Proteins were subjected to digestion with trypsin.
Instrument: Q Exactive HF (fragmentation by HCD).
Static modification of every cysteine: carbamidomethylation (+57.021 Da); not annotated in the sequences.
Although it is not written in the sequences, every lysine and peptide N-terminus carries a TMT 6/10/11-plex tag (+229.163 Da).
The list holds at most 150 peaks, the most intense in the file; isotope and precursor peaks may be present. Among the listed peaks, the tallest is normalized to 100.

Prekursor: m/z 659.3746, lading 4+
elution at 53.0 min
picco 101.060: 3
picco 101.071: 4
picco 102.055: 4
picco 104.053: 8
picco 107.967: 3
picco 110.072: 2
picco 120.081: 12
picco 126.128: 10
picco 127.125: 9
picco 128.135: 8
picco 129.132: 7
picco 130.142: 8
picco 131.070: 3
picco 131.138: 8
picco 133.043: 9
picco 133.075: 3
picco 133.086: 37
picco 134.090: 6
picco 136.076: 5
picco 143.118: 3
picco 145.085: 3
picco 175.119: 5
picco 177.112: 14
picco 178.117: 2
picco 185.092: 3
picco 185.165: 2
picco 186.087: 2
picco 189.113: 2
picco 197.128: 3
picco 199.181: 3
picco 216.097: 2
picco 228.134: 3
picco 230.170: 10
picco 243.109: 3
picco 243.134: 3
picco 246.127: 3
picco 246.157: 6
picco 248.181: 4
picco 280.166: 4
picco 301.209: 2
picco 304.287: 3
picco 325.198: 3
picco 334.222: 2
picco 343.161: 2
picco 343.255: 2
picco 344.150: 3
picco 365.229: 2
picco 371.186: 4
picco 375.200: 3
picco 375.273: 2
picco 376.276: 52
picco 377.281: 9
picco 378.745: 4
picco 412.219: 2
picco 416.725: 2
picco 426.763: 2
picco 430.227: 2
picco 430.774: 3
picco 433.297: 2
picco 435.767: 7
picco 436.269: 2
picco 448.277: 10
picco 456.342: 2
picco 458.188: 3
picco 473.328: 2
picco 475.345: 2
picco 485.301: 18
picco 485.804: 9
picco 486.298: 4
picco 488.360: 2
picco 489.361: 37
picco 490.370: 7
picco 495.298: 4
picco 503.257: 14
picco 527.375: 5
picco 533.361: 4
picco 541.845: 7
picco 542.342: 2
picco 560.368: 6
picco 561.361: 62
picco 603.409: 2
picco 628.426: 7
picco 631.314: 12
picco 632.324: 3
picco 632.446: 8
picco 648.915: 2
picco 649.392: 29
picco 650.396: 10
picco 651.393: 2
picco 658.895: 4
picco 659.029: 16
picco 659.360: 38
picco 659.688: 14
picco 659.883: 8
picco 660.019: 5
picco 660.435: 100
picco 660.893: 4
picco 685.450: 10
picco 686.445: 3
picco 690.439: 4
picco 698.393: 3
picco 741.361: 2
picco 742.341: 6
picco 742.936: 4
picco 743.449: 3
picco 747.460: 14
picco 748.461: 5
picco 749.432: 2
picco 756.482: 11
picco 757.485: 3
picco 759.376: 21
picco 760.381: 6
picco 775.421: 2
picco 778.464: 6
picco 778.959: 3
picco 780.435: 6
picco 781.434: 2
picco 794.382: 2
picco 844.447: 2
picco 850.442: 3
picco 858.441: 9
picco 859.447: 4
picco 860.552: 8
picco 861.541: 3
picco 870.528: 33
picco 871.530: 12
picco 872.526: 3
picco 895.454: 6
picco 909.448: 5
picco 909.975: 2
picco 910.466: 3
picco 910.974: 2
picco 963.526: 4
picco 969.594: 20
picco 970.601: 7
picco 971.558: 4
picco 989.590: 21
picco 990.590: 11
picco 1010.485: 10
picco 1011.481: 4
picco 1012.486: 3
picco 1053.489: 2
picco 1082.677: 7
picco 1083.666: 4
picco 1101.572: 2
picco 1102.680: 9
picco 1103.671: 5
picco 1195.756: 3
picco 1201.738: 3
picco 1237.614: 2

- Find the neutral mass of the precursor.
  In daltons, 2633.469, from (m/z − 1.00728) × 4.

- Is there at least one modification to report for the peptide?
  No modifications to list.

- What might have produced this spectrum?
  ILATGANVILTTGGIDDMCLK (prob. 99%)

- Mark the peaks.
  104.053 immonium M, 126.128 tag reporter, 127.125 tag reporter, 128.135 tag reporter, 129.132 tag reporter, 130.142 tag reporter, 131.138 tag reporter, 133.043 immonium C(cam), 216.097 int. TGG, 228.134 int. GGI, 230.170 cleaved tag, 243.109 int. GAN, 325.198 y3^2, 343.161 int. GGID, 343.255 b1, 376.276 y1, 377.281 y1 isotope, 456.342 b2, 489.361 y2, 527.375 b3, 628.426 b4, 649.392 y3, 650.396 y3 isotope, 651.393 y3 2nd isotope, 685.450 b5, 756.482 b6, 757.485 b6 isotope, 780.435 y4, 781.434 y4 isotope, 870.528 b7, 871.530 b7 isotope, 872.526 b7 2nd isotope, 895.454 y5, 969.594 b8, 970.601 b8 isotope, 1010.485 y6, 1011.481 y6 isotope, 1012.486 y6 2nd isotope, 1082.677 b9, 1195.756 b10, 1237.614 y9

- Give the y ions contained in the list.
  y1, y2, y3, y4, y5, y6 and y9.